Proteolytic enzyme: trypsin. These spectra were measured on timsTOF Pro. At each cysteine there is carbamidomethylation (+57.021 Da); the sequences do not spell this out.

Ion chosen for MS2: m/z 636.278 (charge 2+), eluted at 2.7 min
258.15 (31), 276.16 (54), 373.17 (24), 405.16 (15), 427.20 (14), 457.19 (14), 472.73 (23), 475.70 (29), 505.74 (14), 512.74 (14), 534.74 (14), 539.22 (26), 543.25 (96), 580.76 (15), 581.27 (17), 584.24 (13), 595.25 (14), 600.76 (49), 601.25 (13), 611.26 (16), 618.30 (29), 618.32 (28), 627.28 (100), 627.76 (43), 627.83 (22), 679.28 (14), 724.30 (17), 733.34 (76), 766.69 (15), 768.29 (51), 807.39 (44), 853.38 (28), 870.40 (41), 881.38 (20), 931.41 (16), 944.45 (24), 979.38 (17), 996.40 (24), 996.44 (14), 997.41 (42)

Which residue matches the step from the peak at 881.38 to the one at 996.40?
The match is aspartate (D): gap 115.02, residue mass 115.03.

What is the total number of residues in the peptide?
12 residues long.

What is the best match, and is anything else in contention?
ADTNHDGGIDEK
Reliability: secure

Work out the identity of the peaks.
{"y2-H2O": 258.15, "y2": 276.16, "y3-H2O": 373.17, "y10-NH3++": 534.74, "b5": 539.22, "y10++": 543.25, "y11++": 600.76, "y6": 618.32, "parent-H2O++": 627.28, "parent-NH3++": 627.76, "y7": 733.34, "b8": 768.29, "y8-NH3": 853.38, "y8": 870.40, "b9": 881.38, "b10-NH3": 979.38, "b10": 996.40}